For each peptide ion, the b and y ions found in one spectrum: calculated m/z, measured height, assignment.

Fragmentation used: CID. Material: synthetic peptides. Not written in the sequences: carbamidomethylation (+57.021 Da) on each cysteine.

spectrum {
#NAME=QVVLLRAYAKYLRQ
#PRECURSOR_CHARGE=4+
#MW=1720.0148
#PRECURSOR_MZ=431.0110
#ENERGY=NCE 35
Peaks
MZ 147.076 INT 15 y1
MZ 152.092 INT 1 y2^2
MZ 208.634 INT 2 y3^2
MZ 228.134 INT 9 b2
MZ 260.157 INT 3 y6^3
MZ 290.166 INT 257 y4^2
MZ 303.178 INT 94 y2
MZ 314.512 INT 4 y7^3
MZ 327.203 INT 1 b3
MZ 354.214 INT 17 y5^2
MZ 355.240 INT 1 b6^2
MZ 381.573 INT 29 b10^3
MZ 389.732 INT 5 y6^2
MZ 390.224 INT 219 y9^3
MZ 390.758 INT 219 b7^2
MZ 416.262 INT 224 y3
MZ 435.927 INT 1 b11^3
MZ 465.614 INT 699 y11^3
MZ 471.264 INT 18 y7^2
MZ 472.290 INT 3 b8^2
MZ 473.622 INT 2 b12^3
MZ 498.637 INT 999 y12^3
MZ 506.782 INT 23 y8^2
MZ 507.808 INT 48 b9^2
MZ 525.656 INT 179 b13^3
MZ 531.659 INT 23 y13^3
MZ 553.371 INT 1 b5
MZ 571.856 INT 7 b10^2
MZ 579.325 INT 252 y4
MZ 584.833 INT 2 y9^2
MZ 641.375 INT 4 y10^2
MZ 707.420 INT 6 y5
MZ 709.472 INT 1 b6
MZ 709.930 INT 1 b12^2
MZ 747.451 INT 1 y12^2
MZ 778.457 INT 1 y6
MZ 943.572 INT 2 b8
MZ 1014.609 INT 1 b9
}

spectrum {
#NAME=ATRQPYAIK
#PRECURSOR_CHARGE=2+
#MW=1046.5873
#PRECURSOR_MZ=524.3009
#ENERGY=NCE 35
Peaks
MZ 147.113 INT 8 y1
MZ 173.092 INT 13 b2
MZ 229.130 INT 1 b4^2
MZ 247.652 INT 1 y4^2
MZ 260.197 INT 152 y2
MZ 277.656 INT 7 b5^2
MZ 296.179 INT 5 y5^2
MZ 329.193 INT 74 b3
MZ 331.234 INT 95 y3
MZ 359.188 INT 42 b6^2
MZ 394.706 INT 156 b7^2
MZ 438.259 INT 24 y7^2
MZ 451.248 INT 65 b8^2
MZ 457.252 INT 97 b4
MZ 488.782 INT 62 y8^2
MZ 494.297 INT 51 y4
MZ 554.305 INT 11 b5
MZ 591.350 INT 117 y5
MZ 717.368 INT 218 b6
MZ 719.409 INT 37 y6
MZ 788.405 INT 973 b7
MZ 875.510 INT 22 y7
MZ 901.489 INT 999 b8
MZ 976.557 INT 1 y8
}

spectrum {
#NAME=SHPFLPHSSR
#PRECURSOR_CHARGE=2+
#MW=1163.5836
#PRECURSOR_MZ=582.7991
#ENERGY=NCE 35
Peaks
MZ 175.119 INT 24 y1
MZ 225.098 INT 310 b2
MZ 262.151 INT 14 y2
MZ 292.151 INT 17 y5^2
MZ 322.151 INT 33 b3
MZ 340.182 INT 15 b6^2
MZ 348.693 INT 2 y6^2
MZ 349.183 INT 22 y3
MZ 422.227 INT 8 y7^2
MZ 452.227 INT 17 b8^2
MZ 469.219 INT 61 b4
MZ 470.754 INT 228 y8^2
MZ 486.242 INT 24 y4
MZ 539.283 INT 115 y9^2
MZ 679.356 INT 7 b6
MZ 696.379 INT 46 y6
MZ 816.415 INT 8 b7
MZ 843.447 INT 35 y7
MZ 903.447 INT 17 b8
MZ 940.500 INT 999 y8
MZ 990.479 INT 17 b9
MZ 1077.559 INT 1 y9
}

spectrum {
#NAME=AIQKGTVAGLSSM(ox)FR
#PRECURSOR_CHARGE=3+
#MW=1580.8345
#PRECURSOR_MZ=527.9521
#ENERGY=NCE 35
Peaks
MZ 175.119 INT 39 y1
MZ 185.128 INT 54 b2
MZ 235.115 INT 6 y3^2
MZ 278.631 INT 15 y4^2
MZ 300.179 INT 20 b6^2
MZ 313.187 INT 102 b3
MZ 322.147 INT 468 y5^2
MZ 322.187 INT 468 y2
MZ 349.713 INT 17 b7^2
MZ 378.689 INT 81 y6^2
MZ 385.232 INT 115 b8^2
MZ 407.200 INT 121 y7^2
MZ 413.743 INT 165 b9^2
MZ 441.282 INT 52 b4
MZ 442.718 INT 150 y8^2
MZ 469.223 INT 165 y3
MZ 470.285 INT 642 b10^2
MZ 492.253 INT 102 y9^2
MZ 498.303 INT 48 b5
MZ 513.801 INT 647 b11^2
MZ 556.255 INT 571 y4
MZ 557.317 INT 161 b12^2
MZ 571.287 INT 29 y11^2
MZ 599.351 INT 46 b6
MZ 630.834 INT 265 b13^2
MZ 635.335 INT 43 y12^2
MZ 643.287 INT 999 y5
MZ 698.420 INT 166 b7
MZ 699.364 INT 311 y13^2
MZ 704.369 INT 197 b14^2
MZ 756.371 INT 61 y6
MZ 769.457 INT 180 b8
MZ 813.392 INT 145 y7
MZ 826.478 INT 360 b9
MZ 884.429 INT 31 y8
MZ 939.562 INT 79 b10
MZ 983.498 INT 1 y9
MZ 1026.594 INT 5 b11
MZ 1084.546 INT 1 y10
MZ 1113.626 INT 1 b12
}